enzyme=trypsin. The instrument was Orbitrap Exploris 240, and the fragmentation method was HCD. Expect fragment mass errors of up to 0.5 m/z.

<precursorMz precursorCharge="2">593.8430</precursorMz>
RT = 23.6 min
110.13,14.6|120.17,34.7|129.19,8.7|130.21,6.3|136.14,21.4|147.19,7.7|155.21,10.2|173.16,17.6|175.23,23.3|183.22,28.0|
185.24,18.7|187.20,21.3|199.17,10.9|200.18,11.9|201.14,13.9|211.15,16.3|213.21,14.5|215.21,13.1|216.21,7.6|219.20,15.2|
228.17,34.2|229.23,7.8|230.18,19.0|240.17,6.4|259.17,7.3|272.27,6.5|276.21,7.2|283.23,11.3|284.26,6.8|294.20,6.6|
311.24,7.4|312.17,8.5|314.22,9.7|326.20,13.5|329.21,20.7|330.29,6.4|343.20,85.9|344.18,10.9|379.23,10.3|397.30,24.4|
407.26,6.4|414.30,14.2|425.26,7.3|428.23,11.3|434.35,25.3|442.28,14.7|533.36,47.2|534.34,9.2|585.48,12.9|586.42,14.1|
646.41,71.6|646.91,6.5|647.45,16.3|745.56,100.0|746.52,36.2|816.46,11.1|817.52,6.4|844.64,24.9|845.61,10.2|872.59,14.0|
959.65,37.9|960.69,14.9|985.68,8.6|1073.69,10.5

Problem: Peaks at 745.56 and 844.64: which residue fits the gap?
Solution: The interval measures 99.08 and matches valine (V), residue mass 99.07.

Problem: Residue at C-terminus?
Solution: Arginine, written R.

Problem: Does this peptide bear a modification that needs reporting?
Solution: Modifications to report: none.

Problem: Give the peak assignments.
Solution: 175.23 (y1); 276.21 (y2); 434.35 (y4); 533.36 (y5); 646.41 (y6); 745.56 (y7); 844.64 (y8); 959.65 (y9); 1073.69 (y10); 228.17 (b2); 343.20 (b3); 442.28 (b4); 259.17 (y2-NH3); 329.21 (y3-H2O); 211.15 (b2-NH3); 326.20 (b3-NH3); 425.26 (b4-NH3); 200.18 (a2); 414.30 (a4); 534.34 (y5 13C); 746.52 (y7 13C); 845.61 (y8 13C); 960.69 (y9 13C)

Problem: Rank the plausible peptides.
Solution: LNDVVIVSATR (confidence 0.99)